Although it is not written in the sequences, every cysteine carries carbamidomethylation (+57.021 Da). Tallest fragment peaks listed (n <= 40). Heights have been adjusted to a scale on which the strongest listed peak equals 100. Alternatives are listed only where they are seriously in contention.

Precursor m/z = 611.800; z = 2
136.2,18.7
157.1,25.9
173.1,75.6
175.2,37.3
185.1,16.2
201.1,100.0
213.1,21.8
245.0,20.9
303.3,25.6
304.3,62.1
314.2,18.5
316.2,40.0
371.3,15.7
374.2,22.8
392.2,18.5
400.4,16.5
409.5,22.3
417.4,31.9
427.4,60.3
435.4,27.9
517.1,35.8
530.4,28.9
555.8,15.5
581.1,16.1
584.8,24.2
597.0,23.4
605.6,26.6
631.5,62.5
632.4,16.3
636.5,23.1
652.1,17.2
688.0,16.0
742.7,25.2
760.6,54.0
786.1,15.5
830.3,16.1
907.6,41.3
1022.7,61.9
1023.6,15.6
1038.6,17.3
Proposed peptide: AEDFETLIER [0.50]; AEDFETIIER [0.50]
The I/L forms fit the peaks equally well.
Neutral mass: 1221.585 Da
Assigned peaks for the first candidate: y1 = 175.2, y2 = 304.3, y3 = 417.4, y4 = 530.4, y5 = 631.5, y6 = 760.6, y7 = 907.6, y8 = 1022.7, b2 = 201.1, b3 = 316.2, y3-NH3 = 400.4, a2 = 173.1, a4 = 435.4, y5 M+1 = 632.4, y8 M+1 = 1023.6

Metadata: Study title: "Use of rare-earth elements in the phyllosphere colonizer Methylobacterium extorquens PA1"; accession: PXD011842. Taxon: Methylorubrum extorquens PA1. The proteins underwent trypsin digestion. Acquired on Orbitrap Fusion with HCD. Fragment masses are of low resolution, good to about 0.5 m/z.